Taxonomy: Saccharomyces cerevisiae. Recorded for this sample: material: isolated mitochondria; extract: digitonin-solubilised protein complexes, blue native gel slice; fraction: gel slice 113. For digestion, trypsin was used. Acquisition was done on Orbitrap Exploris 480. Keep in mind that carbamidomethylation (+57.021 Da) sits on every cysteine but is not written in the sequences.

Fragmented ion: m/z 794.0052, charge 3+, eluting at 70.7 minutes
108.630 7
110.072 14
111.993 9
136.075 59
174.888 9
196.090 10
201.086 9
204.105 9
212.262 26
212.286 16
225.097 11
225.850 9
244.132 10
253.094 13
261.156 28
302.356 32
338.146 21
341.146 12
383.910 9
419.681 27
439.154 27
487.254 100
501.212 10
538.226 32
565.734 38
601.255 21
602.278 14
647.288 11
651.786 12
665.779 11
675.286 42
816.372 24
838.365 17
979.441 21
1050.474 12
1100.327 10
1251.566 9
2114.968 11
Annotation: imm. H 110.072, imm. Y 136.075, int. EA 201.086, a2 225.097, y4²⁺ 244.132, b2 253.094, y2 261.156, b6²⁺ 338.146, int. PEN 341.146, b7²⁺ 419.681, b4 439.154, y4 487.254, b8²⁺ 501.212, b5 538.226, b9²⁺ 565.734, b10²⁺ 601.255, y5 602.278, a6 647.288, b11²⁺ 665.779, b6 675.286, y7 816.372, y8 979.441, y9 1050.474
Leading candidate: (fo)-SHGEVHYYEAEAYDVDPENK
Certainty: highly likely, 85%
Other candidates: n/a
Modifications: formylation on the N-terminus; Chemical formula: C104H142N26O39; Monoisotopic mass: 2378.9927 Da; Error: +0.4 ppm; Cleavages seen: 14 of 19; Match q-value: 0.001; Species: Saccharomyces cerevisiae